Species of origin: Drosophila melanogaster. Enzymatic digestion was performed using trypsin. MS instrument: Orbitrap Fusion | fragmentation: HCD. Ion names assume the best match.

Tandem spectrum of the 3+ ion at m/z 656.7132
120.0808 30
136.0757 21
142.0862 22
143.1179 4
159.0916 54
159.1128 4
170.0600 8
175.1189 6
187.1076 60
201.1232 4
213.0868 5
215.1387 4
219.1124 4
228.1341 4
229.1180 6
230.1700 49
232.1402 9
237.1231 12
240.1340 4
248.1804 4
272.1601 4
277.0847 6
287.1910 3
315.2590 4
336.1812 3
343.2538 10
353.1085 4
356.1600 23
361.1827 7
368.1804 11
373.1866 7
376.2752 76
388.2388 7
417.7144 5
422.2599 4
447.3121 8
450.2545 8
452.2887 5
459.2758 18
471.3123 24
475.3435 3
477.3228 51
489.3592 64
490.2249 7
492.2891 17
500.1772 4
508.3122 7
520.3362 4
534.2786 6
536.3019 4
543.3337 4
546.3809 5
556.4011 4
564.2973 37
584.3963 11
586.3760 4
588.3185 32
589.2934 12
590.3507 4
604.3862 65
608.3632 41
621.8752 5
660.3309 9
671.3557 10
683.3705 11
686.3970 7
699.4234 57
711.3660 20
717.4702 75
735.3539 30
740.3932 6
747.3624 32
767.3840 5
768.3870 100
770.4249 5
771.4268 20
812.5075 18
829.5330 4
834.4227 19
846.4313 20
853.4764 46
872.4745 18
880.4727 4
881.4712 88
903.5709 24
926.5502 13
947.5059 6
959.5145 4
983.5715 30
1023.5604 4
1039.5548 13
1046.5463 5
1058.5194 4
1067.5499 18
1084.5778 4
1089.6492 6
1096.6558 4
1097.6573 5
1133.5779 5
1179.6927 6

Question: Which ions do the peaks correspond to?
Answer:
- 136.0757: immonium Y
- 230.1700: cleaved tag
- 272.1601: internal GLT
- 315.2590: a1
- 343.2538: b1
- 376.2752: y1
- 471.3123: b2
- 477.3228: y2
- 556.4011: a3
- 584.3963: b3
- 590.3507: y3-H2O
- 608.3632: y3
- 699.4234: b4
- 771.4268: y4
- 812.5075: b5
- 872.4745: y5
- 926.5502: b6
- 983.5715: b7
- 1096.6558: b8
- 1097.6573: b8 isotope
- 1179.6927: b9-H2O

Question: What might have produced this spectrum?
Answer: (tmt)-LQIDLNGLTYMTK(tmt) (99%)